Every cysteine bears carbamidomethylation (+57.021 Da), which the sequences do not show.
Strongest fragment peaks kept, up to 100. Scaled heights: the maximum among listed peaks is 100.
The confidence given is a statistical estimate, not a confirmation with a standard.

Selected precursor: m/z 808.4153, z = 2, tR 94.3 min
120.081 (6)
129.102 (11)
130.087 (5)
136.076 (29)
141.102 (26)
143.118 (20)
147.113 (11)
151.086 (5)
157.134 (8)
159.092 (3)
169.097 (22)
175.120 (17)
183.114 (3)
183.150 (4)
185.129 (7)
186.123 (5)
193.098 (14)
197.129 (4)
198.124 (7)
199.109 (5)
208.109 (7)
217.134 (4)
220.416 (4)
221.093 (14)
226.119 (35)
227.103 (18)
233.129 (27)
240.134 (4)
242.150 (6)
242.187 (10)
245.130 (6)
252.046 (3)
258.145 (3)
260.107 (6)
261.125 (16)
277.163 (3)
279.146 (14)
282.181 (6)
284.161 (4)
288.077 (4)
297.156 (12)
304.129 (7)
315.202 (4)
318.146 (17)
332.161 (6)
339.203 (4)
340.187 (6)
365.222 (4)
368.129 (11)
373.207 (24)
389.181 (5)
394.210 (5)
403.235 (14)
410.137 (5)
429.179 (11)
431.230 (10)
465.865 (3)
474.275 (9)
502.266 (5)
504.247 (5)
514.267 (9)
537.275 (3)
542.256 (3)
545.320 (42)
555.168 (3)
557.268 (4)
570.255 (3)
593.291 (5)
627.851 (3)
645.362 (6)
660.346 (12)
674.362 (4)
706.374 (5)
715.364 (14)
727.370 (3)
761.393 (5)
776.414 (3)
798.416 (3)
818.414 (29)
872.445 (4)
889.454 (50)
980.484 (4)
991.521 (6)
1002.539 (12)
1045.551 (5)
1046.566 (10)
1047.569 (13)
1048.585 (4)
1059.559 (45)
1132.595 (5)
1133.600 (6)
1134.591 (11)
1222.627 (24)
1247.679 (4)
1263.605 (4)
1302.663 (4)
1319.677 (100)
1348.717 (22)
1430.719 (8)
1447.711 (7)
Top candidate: APQPYGIAGTDAWLR, 60% or APQPYGIAGTDAWIR, 40%
The I/L forms fit the peaks equally well.
Measured neutral mass: 1614.816 Da
Labelled peaks, assuming the first: 175.12 y(1) +R | 474.28 y(3) +WL | 545.32 y(4) +A | 660.35 y(5) +D | 761.39 y(6) +T | 818.41 y(7) +G | 889.45 y(8) +A | 1002.54 y(9) +I | 1059.56 y(10) +G | 1222.63 y(11) +Y | 1319.68 y(12) +P | 169.10 b(2) +AP | 297.16 b(3) +Q | 394.21 b(4) +P | 557.27 b(5) +Y | 727.37 b(7) +GI | 798.42 b(8) +A | 1302.66 y(12)-17 | 1430.72 y(13)-17 | 715.36 y(13)-18^2 | 151.09 b(2)-18 | 279.15 b(3)-18 | 141.10 a(2) | 157.13 internal-IA-28 | 185.13 internal-IA | 193.10 internal-YG-28 | 198.12 internal-PQ-28 | 221.09 internal-YG | 226.12 internal-PQ | 233.13 internal-PY-28 | 242.15 internal-GIA | 261.13 internal-PY | 318.15 internal-PYG | 389.18 internal-QPY | 431.23 internal-PYGI | 502.27 internal-PYGIA | 136.08 immonium Y | 159.09 immonium W

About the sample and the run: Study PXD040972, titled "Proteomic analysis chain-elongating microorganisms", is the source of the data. Conditions of this sample: organism: Clostridium kluyveri-dominated enrichment culture; material: cell pellet; medium: mineral medium. Proteins were cut into peptides with trypsin. Measured on Q Exactive (HCD).